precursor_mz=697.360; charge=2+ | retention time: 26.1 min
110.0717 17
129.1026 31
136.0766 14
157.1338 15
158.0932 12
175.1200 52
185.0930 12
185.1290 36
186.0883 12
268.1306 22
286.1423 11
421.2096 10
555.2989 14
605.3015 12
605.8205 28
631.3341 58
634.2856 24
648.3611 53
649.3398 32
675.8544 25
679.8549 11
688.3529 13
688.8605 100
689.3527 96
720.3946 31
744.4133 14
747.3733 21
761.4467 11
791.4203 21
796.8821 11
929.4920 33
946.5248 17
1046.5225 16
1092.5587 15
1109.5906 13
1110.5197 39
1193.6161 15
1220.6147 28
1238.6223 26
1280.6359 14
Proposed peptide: IAVGDM[Oxidation]APDFTLK
How sure: probable, 90%
Modifications: oxidation on M6 | Calculated mass: 1392.6959 Da | Share of listed intensity explained: 22% | Bonds covered: 5 of 12 | Protein match: Alkyl hydroperoxide reductase subunit C-like protein (DEACI_2632, A0A8S0X5W7) | Protein's organism: Acididesulfobacillus acetoxydans | Measured neutral mass: 1392.705 Da
Matched peaks:
y1-H2O+ 129.10
a2+ 157.13
b2+ 185.13
y11++ 605.30
p-H2O++ 688.35
y6+ 720.39
y7+ 791.42
y10-CH4SO+ 1046.52
y10+ 1110.52
y12+ 1280.64

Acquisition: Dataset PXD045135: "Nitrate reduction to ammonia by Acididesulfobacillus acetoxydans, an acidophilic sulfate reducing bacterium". The material is from Acididesulfobacillus acetoxydans. Recorded for this sample: strain: DSM 29876; material: cells; medium: anoxic basal medium with glycerol and yeast extract; time: mid-exponential phase; treatment: nitrate as electron acceptor (20 mM nitrate). The digest was prepared with trypsin. MS2 spectra: HCD, acquired on Orbitrap Exploris 480.